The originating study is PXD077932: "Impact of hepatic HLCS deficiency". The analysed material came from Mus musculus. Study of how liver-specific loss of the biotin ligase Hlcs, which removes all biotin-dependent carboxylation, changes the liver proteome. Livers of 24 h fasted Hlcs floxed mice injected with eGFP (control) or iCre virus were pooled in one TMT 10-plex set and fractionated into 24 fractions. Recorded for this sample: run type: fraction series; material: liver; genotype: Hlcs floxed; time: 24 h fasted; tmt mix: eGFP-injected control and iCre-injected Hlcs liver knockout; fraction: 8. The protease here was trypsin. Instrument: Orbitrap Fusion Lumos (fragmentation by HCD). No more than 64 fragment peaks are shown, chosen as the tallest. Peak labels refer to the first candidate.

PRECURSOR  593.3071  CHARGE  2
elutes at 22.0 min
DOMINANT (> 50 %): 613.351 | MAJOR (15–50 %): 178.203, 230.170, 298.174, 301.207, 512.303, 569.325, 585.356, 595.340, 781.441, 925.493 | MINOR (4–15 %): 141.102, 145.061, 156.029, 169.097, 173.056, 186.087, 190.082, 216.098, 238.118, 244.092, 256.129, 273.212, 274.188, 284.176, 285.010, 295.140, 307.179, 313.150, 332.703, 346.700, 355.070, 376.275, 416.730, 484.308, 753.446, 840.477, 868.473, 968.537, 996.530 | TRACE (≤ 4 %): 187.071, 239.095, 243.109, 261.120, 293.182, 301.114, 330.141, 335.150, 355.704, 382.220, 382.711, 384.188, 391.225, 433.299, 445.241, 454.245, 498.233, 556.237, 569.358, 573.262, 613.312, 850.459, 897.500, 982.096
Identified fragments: 190.08 y2, 261.12 y3, 573.26 y7, 301.21 b1, 512.30 b3, 613.35 b4, 781.44 b6, 868.47 b7, 925.49 b8, 996.53 b9, 173.06 y2-NH3, 243.11 y3-H2O, 244.09 y3-NH3, 301.11 y4-NH3, 556.24 y7-NH3, 595.34 b4-H2O, 850.46 b7-H2O, 273.21 a1, 484.31 a3, 585.36 a4, 753.45 a6, 840.48 a7, 897.50 a8, 968.54 a9, 141.10 internal PA-CO, 145.06 internal SG, 169.10 internal PA, 186.09 internal AN, 216.10 internal NT, 238.12 internal PAS-H2O, 256.13 internal PAS, 295.14 internal PNT-H2O, 313.15 internal PNT, 330.14 internal SGAN, 384.19 internal NTPA, 498.23 internal PASGAN, 230.17 cleaved tag
Ranking: {"(+229.16)-APNTPASGANG": "99%"}
Elemental formula: C46[13C]4H81N14[15N]O18
Theoretical neutral mass: 1184.5989 Da
Error: +0.7 ppm
Intensity explained: 71%
Cleavages seen: 7 of 10
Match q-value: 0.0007
From protein: Protease 1 (P15636)
Protein's organism: Achromobacter lyticus
Order taken from the database: P2-N3, P5-A6, N10-G11